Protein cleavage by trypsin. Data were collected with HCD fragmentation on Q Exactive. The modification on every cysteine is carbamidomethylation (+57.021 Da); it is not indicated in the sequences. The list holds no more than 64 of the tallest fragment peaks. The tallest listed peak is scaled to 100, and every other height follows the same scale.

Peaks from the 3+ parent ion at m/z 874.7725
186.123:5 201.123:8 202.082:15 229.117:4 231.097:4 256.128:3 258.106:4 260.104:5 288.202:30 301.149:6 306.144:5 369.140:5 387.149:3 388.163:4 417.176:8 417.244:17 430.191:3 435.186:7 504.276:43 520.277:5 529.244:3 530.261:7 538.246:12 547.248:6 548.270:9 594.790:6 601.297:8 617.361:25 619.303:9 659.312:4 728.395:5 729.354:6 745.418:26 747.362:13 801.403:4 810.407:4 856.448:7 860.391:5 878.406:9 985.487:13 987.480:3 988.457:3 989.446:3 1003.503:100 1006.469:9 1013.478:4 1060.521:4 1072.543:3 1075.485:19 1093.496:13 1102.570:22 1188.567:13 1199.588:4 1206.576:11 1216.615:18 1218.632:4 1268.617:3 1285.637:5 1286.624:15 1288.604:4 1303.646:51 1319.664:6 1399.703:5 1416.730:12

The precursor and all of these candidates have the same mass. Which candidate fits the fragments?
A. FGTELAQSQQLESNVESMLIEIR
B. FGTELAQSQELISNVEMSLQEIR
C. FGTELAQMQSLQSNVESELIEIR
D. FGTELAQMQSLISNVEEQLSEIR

FGTELAQMQSLISNVEEQLSEIR, option D. b and y ions matched in the spectrum: 7 for A, 9 for B, 12 for C and 20 for D.

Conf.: 99%
Peak assignments:
201.123 int(SL)
202.082 int(SN)
229.117 int(VE)
231.097 int(TE)
258.106 int(EQ)
260.104 int(QM)
288.202 y2
301.149 int(SNV)
306.144 b3
369.140 int(EEQ-H2O)
387.149 int(EEQ)
388.163 int(QMQ)
417.176 b4-H2O
417.244 y3
430.191 int(SNVE)
435.186 b4
504.276 y4
520.277 a5
530.261 b5-H2O
548.270 b5
601.297 b6-H2O
617.361 y5
619.303 b6
728.395 y6-NH3
729.354 b7-H2O
745.418 y6
747.362 b7
856.448 y7-H2O
860.391 b8-H2O
878.406 b8
985.487 y8-H2O
988.457 b9-H2O
989.446 b9-NH3
1003.503 y8
1006.469 b9
1075.485 b10-H2O
1093.496 b10
1102.570 y9
1188.567 b11-H2O
1199.588 y10-NH3
1206.576 b11
1216.615 y10
1285.637 y11-H2O
1286.624 y11-NH3
1303.646 y11
1319.664 b12
1399.703 y12-NH3
1416.730 y12